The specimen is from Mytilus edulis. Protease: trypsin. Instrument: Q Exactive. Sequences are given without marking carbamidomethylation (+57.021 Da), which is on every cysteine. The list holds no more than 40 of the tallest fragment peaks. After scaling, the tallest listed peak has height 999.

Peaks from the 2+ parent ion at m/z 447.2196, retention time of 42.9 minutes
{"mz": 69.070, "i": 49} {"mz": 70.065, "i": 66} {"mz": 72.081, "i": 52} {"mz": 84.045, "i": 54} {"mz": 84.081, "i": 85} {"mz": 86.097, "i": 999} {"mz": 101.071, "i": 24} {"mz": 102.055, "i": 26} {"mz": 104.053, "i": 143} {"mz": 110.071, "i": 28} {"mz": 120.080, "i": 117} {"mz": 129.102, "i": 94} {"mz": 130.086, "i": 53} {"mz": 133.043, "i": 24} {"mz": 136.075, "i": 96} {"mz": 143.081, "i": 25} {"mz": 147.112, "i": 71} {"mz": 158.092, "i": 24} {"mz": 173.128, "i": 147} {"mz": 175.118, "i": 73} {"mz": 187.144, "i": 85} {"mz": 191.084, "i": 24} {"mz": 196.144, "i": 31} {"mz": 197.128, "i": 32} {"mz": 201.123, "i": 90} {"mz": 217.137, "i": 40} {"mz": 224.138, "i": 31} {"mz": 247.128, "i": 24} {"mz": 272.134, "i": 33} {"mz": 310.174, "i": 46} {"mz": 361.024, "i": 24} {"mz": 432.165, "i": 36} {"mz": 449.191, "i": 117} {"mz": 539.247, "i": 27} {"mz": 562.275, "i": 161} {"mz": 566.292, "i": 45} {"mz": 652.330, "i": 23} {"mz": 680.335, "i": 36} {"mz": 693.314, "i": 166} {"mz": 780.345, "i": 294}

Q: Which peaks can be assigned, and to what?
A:
mz,ion
86.097,immonium L/I
104.053,immonium M
133.043,immonium C(cam)
158.092,y1-NH3
173.128,a2
175.118,y1
201.123,b2
272.134,y2-NH3
432.165,y3-NH3
449.191,y3
562.275,y4
693.314,y5
780.345,y6

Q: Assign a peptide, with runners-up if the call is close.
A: ISMLCNR
Probability correct: 0.99
Next best: nothing close

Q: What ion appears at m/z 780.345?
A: The signal at m/z 780.345 is annotated y6: the last 6 residues (SMLCNR), charge 1+.